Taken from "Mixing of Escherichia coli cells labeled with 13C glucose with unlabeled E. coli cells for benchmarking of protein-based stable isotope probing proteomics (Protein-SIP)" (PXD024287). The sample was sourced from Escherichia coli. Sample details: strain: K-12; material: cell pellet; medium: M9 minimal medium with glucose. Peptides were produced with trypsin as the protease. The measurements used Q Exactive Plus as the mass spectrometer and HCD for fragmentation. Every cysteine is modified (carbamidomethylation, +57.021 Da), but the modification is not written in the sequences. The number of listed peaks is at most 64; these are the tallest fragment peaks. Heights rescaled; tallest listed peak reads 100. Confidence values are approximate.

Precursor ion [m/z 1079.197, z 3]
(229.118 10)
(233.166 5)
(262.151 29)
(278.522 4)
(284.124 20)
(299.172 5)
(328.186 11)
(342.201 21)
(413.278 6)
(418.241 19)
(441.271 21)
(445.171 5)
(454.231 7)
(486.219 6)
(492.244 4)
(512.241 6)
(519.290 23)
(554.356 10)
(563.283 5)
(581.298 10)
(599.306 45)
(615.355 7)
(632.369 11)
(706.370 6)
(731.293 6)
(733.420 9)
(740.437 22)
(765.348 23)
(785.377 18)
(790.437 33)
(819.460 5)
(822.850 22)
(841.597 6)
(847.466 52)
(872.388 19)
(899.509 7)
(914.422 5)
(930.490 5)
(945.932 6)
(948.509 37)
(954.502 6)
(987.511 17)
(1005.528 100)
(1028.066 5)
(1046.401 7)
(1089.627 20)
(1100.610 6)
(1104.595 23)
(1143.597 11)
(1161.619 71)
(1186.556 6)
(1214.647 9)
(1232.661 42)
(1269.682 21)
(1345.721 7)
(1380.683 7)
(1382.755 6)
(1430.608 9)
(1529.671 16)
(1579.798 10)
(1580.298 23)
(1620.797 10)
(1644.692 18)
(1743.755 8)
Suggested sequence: TTGPEIWEDTDGQVDVFIAGVGTGGTLTGVSR
Est. probability: 0.99
Chemical formula: C140H219N37O51; Calculated monoisotopic mass: 3234.5681 Da; Share of listed intensity explained: 64%; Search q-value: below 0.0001; Source protein: Cysteine synthase A (cysK, P0ABK6); Location: 156-187; Protein's organism: Escherichia coli; Precursor neutral mass: 3234.569 Da; Order not fixed by the main ion series: T1-E5, D9-Q13, G29-V30, S31-R32
Fragment ions: 262.151 is y2, 418.241 is y4, 519.290 is y5, 632.369 is y6, 733.420 is y7, 790.437 is y8, 847.466 is y9, 948.509 is y10, 1005.528 is y11, 1104.595 is y12, 1161.619 is y13, 1232.661 is y14, 1345.721 is y15, 486.219 is b5, 599.306 is b6, 785.377 is b7, 914.422 is b8, 1430.608 is b13, 1529.671 is b14, 1644.692 is b15, 1743.755 is b16, 615.355 is y6-NH3, 930.490 is y10-H2O, 987.511 is y11-H2O, 1143.597 is y13-H2O, 1214.647 is y14-H2O, 581.298 is b6-H2O, 284.124 is internal GPE